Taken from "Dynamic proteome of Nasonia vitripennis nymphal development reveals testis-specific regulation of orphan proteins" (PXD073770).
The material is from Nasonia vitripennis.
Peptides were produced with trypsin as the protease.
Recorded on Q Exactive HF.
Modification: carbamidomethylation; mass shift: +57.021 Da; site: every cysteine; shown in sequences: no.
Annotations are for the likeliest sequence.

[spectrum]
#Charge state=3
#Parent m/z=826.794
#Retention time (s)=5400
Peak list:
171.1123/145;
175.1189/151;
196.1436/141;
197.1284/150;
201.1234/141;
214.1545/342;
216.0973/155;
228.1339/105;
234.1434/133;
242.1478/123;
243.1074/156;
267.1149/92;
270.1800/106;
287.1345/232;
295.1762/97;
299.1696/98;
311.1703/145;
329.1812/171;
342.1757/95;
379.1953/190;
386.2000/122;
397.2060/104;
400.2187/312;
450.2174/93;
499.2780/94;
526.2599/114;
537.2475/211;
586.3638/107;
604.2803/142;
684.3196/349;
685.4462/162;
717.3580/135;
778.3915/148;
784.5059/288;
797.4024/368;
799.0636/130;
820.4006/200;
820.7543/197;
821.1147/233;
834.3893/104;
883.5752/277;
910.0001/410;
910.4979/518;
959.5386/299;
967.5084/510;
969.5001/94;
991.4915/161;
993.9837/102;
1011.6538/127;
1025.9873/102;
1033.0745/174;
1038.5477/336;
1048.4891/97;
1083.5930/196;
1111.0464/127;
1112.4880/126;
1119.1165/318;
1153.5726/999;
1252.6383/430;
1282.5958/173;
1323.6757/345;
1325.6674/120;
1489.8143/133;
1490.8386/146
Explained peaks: {"y1 +R": 175.1189, "y5": 586.3638, "y6 +V": 685.4462, "y7 +V": 784.5059, "y8 +V": 883.5752, "y9 +K": 1011.6538, "y13": 1489.8143, "y16(2+) +SEI": 910.0001, "y17(2+) +V": 959.5386, "y18(2+) +F": 1033.0745, "y19(2+) +T": 1083.5930, "y20(2+) +A": 1119.1165, "b2 +QI": 242.1478, "b3-H2O": 295.1762, "b4-NH3": 397.2060, "a2": 214.1545, "prec-NH3(3+)": 821.1147, "int VQA": 299.1696, "y16(2+) M+1": 910.4979}
Putative peptide: QIATFVSEISDEFKVVVVQAIR [secure, 99%]
PTMs: none
Formula: C113H184N28O34
Protein: Coatomer subunit gamma (A0A7M7PXV6)
Precursor neutral mass: 2477.360 Da